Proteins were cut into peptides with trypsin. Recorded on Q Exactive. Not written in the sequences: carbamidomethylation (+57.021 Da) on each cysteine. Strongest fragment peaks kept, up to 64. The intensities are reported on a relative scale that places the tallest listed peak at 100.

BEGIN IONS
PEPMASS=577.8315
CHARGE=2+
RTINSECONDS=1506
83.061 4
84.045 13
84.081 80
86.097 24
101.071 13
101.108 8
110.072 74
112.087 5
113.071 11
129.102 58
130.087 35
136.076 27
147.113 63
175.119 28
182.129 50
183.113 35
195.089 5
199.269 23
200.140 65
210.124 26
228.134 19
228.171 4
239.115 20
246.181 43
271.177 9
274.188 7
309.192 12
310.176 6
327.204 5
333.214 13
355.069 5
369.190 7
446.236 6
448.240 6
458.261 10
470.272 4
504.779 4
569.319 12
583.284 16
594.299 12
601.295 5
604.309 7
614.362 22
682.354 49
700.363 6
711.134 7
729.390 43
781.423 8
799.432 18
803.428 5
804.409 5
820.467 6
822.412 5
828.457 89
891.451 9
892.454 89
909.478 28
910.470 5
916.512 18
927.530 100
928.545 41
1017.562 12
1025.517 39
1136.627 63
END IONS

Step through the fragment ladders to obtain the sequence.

The neutral mass of the precursor (m/z 577.8315, 2+) is 1153.648 Da.

y series from the C-terminal end, starting value H2O + H+ (19.018):
y1 147.113: +128.095 = K
y2 246.181: +99.068 = V
y4 458.261: +212.080 = a gap that may be D + P (this step gives no order)
y5 614.362: +156.101 = R
y6 729.390: +115.028 = D
y7 828.457: +99.067 = V
y8 927.530: +99.073 = V
Interval from the last y ion to the full peptide (MH+): 227.13 = a gap that may be A + R, or L/I + N, or Q + V (this step gives no order)

Reading from the N-terminal end, the b series starts at a proton (1.007):
b2 228.134: +227.127 = a gap that may be A + R, or L/I + N, or Q + V (this step gives no order)
b3 327.204: +99.070 = V
b? 909.478: +582.274 = a gap, not read here
Difference between MH+ less water and the last b ion: 227.17 = a gap that may be K + V (this step gives no order)

Combined: <227.127>VVDR<212.080>VK. These steps give only the mass of each gap.

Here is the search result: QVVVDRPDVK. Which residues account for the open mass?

227.127 = QV (calculated 227.127)
212.080 = PD (calculated 212.080)
Total: 1153.646 Da calculated, 1153.648 Da from the precursor.

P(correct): 0.99
Annotation:
m/z 84.045: imm(Q-NH3)
m/z 84.081: imm(K-NH3)
m/z 101.071: a1
m/z 101.108: imm(K)
m/z 112.087: imm(R-NH3)
m/z 129.102: y1-H2O
m/z 130.087: y1-NH3
m/z 147.113: y1
m/z 200.140: a2
m/z 210.124: b2-H2O
m/z 228.134: b2
m/z 228.171: y2-H2O
m/z 246.181: y2
m/z 309.192: b3-H2O
m/z 310.176: b3-NH3
m/z 327.204: b3
m/z 369.190: int DRP
m/z 446.236: b8-H2O 2+
m/z 458.261: y4
m/z 470.272: int VVDR
m/z 504.779: b9 2+
m/z 569.319: parent-NH3 2+
m/z 614.362: y5
m/z 729.390: y6
m/z 828.457: y7
m/z 892.454: b8-NH3
m/z 909.478: b8
m/z 927.530: y8
Probably mixed in: HTLNQIDSVK [z=2] - b2 239.115, y3 333.214, y4 448.240, b5 594.299, y7 803.428, b7 822.412, y8 916.512, y9 1017.562